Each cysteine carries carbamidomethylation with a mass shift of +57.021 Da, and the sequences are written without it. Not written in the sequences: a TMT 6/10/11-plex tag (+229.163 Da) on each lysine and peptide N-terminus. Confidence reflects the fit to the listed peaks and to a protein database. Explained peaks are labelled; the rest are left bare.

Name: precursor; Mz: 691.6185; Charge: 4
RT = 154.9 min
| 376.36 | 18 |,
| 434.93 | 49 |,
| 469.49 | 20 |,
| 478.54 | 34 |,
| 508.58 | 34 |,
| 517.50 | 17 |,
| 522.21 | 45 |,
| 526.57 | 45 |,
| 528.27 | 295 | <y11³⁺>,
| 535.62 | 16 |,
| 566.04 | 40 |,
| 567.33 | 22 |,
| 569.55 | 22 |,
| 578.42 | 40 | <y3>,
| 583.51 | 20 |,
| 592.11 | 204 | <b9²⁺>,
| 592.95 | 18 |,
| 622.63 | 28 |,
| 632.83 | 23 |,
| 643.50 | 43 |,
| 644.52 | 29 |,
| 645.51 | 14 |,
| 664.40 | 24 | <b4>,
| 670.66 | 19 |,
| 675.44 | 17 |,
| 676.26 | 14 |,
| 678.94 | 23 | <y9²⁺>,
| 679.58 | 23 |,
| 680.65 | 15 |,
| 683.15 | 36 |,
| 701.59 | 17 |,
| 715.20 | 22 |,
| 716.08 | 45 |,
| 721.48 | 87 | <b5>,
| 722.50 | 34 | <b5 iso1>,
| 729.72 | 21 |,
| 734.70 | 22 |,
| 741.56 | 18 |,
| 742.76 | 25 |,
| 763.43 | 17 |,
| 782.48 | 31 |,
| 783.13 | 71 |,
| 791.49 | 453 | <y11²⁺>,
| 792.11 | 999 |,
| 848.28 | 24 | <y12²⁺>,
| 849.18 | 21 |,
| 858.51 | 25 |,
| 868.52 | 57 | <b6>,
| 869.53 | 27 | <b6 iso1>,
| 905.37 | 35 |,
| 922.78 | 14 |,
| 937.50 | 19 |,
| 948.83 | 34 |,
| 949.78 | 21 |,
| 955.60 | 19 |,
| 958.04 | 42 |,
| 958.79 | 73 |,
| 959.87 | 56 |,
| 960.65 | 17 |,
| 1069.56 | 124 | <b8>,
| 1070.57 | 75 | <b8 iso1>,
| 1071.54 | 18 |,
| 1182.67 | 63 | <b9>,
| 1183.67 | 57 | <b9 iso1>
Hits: {"FEGTGFSNIPQLIDHHYTTK": "99%"}
Modifications: only the fixed ones
Molecular formula: C121[13C]8H193N29[15N]2O36
Monoisotopic mass: 2762.4434 Da
Bond coverage: 7 of 19
Protein: Tyrosine-protein kinase Fer (FER, P16591)
Organism: Homo sapiens
Residues whose order the peaks leave open: F1-T4, S7-N8, P10-Q11, L12-Y17, T18-K20

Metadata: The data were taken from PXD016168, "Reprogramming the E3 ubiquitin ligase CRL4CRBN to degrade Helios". The sample was obtained from Homo sapiens. Sample details: run type: fraction series; strain: Jurkat; material: cells; health: T-cell acute lymphoblastic leukemia cell line; time: 4 hours; tmt channels: vehicle (DMSO) x3, ALV1 1 µM, ALV2 1 µM; fraction: 14. Digestion of the proteins employed trypsin. MS instrument: Orbitrap Fusion Lumos | fragmentation: CID. Expect fragment mass errors of up to 0.5 m/z.